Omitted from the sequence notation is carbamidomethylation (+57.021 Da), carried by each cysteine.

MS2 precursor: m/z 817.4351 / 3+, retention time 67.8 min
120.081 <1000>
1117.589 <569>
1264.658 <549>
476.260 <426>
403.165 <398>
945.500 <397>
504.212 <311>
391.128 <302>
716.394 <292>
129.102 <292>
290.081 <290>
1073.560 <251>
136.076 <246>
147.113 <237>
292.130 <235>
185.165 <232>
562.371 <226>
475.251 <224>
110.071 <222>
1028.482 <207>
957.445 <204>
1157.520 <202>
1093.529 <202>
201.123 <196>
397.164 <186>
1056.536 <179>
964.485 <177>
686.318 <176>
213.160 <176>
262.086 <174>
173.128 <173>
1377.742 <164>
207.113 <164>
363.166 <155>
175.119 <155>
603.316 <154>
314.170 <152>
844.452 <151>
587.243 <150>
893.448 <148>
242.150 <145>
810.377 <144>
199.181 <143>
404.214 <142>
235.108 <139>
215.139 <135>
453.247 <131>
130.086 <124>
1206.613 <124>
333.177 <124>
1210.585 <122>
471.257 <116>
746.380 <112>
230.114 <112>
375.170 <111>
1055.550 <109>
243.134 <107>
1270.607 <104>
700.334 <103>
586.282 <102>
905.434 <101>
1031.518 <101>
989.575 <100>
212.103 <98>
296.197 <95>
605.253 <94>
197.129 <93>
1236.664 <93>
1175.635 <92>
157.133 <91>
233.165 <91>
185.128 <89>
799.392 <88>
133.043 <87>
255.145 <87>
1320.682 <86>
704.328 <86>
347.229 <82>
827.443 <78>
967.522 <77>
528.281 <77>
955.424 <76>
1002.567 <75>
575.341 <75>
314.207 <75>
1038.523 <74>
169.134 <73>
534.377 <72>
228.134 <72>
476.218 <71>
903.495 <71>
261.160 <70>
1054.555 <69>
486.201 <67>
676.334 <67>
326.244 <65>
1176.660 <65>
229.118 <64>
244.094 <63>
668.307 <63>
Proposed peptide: VLIVHPEDVDFIQTQLQAAGEK - 0.99
Formula: C110H176N28O35 | Calculated mass: 2449.2853 Da | Error: -0.7 ppm | Share of listed intensity explained: 40% | Bond coverage: 15 of 21 | Neutral mass: 2449.283 Da | Stretches of unproven order: V1-L2, V4-H5, P6-D8, L16-Q17, G20-E21
Peak annotations: 147.113 -> y1, 333.177 -> y3, 404.214 -> y4, 475.251 -> y5, 716.394 -> y7, 844.452 -> y8, 945.500 -> y9, 1073.560 -> y10, 213.160 -> b2, 326.244 -> b3, 562.371 -> b5, 903.495 -> b8, 1002.567 -> b9, 1117.589 -> b10, 1264.658 -> b11, 1377.742 -> b12, 129.102 -> y1-H2O, 130.086 -> y1-NH3, 586.282 -> y6-NH3, 1055.550 -> y10-H2O, 1056.536 -> y10-NH3, 528.281 -> y10-H2O 2+, 185.165 -> a2, 534.377 -> a5, 1236.664 -> a11, 471.257 -> int IQTQ, 110.071 -> H immonium, 120.081 -> F immonium

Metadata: Proteins were proteolysed with trypsin. Spectra from Orbitrap Exploris 480, fragmentation method HCD.